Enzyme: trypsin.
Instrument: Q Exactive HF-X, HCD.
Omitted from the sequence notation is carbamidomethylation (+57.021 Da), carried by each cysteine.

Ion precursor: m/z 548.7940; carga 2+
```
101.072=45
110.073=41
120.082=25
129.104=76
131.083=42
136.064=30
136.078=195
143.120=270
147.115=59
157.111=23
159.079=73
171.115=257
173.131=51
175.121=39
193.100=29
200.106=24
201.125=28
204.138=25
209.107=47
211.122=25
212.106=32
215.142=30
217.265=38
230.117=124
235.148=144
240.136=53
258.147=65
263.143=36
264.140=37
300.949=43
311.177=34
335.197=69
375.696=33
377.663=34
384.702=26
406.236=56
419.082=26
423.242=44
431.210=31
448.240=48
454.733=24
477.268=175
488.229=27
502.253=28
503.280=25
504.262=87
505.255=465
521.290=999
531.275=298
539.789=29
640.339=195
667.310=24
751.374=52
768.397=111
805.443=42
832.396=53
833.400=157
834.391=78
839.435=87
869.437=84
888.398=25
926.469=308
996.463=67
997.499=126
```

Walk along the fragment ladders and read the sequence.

The precursor has m/z 548.7940 and charge 2+, which gives a neutral mass of 1095.573 Da.

y series read C-terminus first; origin at water plus a proton (19.018):
y1 147.115: +128.097 = K
y3 335.197: +188.082 = a gap that could be S + T
y4 406.236: +71.039 = A
y5 477.268: +71.032 = A
y6 640.339: +163.071 = Y
y7 768.397: +128.058 = Q
y8 839.435: +71.038 = A
y9 926.469: +87.034 = S
y10 997.499: +71.030 = A
What remains between the final y ion and the whole peptide (MH+)? 99.08 = V

The b ions, taken from the N-terminus, build up from a proton (1.007):
b2 171.115: +170.108 = a gap that could be A + V, or G + L/I
b3 258.147: +87.032 = S

Together the steps give VASAQYAA[gap 188.082]K, with each open stretch written as its mass.

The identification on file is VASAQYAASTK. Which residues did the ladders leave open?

188.082 = ST (calculated 188.080)
Whole peptide: calculated 1095.556 Da, measured 1095.573.

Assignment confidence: 0.99
Peak annotations:
101.07 imm Q
129.10 y1-H2O
136.08 imm Y
143.12 a2
147.12 y1
171.12 b2
212.11 internal ASA-H2O
230.12 internal ASA
240.14 b3-H2O
258.15 b3
311.18 b4-H2O
335.20 y3
375.70 y7-H2O²⁺
384.70 y7²⁺
406.24 y4
454.73 y9-H2O²⁺
477.27 y5
539.79 prec-H2O²⁺
640.34 y6
751.37 y7-NH3
768.40 y7
832.40 b9-NH3
839.44 y8
926.47 y9
997.50 y10